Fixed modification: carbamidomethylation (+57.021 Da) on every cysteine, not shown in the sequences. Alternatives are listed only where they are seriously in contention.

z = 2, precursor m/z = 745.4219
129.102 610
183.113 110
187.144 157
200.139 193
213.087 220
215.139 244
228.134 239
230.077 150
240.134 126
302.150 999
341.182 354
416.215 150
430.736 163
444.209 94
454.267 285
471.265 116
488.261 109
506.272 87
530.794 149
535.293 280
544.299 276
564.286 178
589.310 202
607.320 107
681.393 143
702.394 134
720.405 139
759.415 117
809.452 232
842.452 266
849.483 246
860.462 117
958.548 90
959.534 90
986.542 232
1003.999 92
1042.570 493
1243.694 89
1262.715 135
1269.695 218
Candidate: AGVPDKIPAHTVTLA
Estimated confidence: 0.90
PTMs: none
Calculated mass: 1488.8300 Da
Mass error: -0.5 ppm
Share of listed intensity explained: 37%
Backbone bonds with an ion: 5 of 14
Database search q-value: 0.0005
Source protein: Probable 3-ketoacyl-CoA thiolase (hadb-1, P34255)
Protein's organism: Caenorhabditis elegans
Residues whose order the peaks leave open: A1-V3, P4-I7, P8-A9, V12-A15
Assigned peaks: 341.182 -> int. PDK | 454.267 -> int. PDKI | 535.293 -> b11-H2O++ | 544.299 -> b11++ | 849.483 -> b9 | 228.134 -> b3 | 809.452 -> y8 | 986.542 -> b10 | 1269.695 -> b13-H2O | 200.139 -> a3 | 681.393 -> b7 | 1262.715 -> y12 | 607.320 -> int. PAHTVT | 958.548 -> a10 | 506.272 -> int. PAHTV

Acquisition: The material is from Caenorhabditis elegans. Sample conditions: strain: syp-4::ha(ie29); gfp::cosa-1(meIs8); genotype: HA-tagged SYP-4, GFP-tagged COSA-1; material: meiotic nuclei from germline; time: young adult (48 hours after L1); medium: peptone-enriched nematode growth medium with E. coli OP50; treatment: bait: anti-HA antibody (SYP-4::HA); extract: anti-HA immunoprecipitation, in-gel digestion. Enzyme: chymotrypsin.